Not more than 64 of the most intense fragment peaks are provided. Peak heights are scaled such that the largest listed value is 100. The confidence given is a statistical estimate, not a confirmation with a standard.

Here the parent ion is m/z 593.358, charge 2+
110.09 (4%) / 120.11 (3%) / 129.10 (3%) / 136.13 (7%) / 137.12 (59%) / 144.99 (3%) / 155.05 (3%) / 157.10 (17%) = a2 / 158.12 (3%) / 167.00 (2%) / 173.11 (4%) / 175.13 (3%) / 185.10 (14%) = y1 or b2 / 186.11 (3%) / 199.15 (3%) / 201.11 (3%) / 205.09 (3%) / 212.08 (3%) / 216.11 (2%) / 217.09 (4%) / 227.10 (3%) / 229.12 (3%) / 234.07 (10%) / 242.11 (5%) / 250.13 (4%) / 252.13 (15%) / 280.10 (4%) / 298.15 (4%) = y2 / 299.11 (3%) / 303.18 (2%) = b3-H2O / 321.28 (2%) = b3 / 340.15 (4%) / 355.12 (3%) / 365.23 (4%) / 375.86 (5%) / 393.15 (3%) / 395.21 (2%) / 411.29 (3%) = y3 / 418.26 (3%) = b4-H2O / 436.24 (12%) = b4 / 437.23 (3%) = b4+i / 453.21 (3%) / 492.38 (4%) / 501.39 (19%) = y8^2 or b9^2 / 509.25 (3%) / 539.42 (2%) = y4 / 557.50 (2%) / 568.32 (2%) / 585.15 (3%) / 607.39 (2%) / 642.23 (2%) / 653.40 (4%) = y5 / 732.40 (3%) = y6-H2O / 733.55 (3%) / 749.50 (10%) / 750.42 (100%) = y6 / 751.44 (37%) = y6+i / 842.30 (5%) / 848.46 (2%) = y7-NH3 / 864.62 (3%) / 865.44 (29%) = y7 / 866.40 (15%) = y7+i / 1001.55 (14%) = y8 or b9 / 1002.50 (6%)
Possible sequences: {"ALK(+8)DPNQLIR(+10)": "confident"}
Calculated monoisotopic mass: 1184.6996 Da | Protein: AP-3 complex subunit beta-1 (AP3B1, O00203) | Observed mass: 1184.701 Da | Residues whose order the peaks leave open: A1-K3, I9-R10

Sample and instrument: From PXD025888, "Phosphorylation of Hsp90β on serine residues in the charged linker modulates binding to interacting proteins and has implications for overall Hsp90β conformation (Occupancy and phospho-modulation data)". Taxon: Homo sapiens. Human Hsp90β phosphorylation at two linker serines was measured in cultured cell lines by targeted mass spectrometry, and compared across stresses, drugs and cellular compartments. Wild type and a non-phosphorylatable double alanine mutant were also compared for interacting proteins. Spectra from Orbitrap Fusion. Low-resolution MS/MS; allow 0.5 m/z on fragment masses.